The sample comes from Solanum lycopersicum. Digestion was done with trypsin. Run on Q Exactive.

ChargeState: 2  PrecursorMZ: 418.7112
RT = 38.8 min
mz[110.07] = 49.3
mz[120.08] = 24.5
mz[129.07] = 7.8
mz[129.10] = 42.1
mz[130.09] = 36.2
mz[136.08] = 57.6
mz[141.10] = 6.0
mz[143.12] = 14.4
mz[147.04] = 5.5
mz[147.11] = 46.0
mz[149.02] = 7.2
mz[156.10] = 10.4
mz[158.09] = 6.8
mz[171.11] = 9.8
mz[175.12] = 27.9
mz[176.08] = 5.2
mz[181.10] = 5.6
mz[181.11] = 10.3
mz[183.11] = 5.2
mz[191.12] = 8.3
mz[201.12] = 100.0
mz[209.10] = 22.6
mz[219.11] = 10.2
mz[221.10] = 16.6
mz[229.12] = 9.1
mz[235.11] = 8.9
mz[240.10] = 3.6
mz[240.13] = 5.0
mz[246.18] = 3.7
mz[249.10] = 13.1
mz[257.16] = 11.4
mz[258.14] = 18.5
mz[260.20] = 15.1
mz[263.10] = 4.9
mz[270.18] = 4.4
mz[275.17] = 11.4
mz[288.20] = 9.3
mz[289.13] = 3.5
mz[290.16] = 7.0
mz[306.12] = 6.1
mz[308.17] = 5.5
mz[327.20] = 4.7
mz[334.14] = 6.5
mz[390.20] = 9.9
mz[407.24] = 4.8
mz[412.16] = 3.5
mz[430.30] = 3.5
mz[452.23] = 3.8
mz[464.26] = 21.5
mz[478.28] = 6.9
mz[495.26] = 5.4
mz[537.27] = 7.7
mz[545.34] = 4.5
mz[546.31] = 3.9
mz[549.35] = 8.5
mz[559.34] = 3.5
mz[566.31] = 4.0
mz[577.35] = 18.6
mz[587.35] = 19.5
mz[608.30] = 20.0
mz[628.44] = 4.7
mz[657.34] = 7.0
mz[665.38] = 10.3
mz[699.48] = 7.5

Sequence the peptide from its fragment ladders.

Precursor: m/z 418.7112; charge: 2+; neutral mass: 835.408 Da.

y series, C-terminal end first, starting from the mass of water plus a proton (19.018):
y1 147.11: +128.09 = K
y2 275.17: +128.06 = Q
y3 390.20: +115.03 = D
y4 537.27: +147.07 = F
y5 608.30: +71.03 = A
From the last y ion to the intact peptide (MH+): 228.12 = possibly D + L/I, or E + V

Combined: <gap 228.12>AFDQK. These steps give only the mass of each gap.

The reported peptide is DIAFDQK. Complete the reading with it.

DI accounts for the 228.12 gap (calc. 228.111).
Its calculated mass is 835.408 Da, and the precursor gives 835.408.

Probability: 0.99
Ion assignments:
  147.11 y1
  275.17 y2
  390.20 y3
  537.27 y4
  608.30 y5
  229.12 b2
  129.10 y1-H2O
  130.09 y1-NH3
  257.16 y2-H2O
  258.14 y2-NH3
  201.12 a2
  334.14 int. AFD
  120.08 imm. F
Probable co-eluting peptide: HAVVGIIK [z=2] - b2 209.10, y2 260.20, b3 308.17, y4 430.30, b5 464.26, b6 577.35, y6 628.44, y7 699.48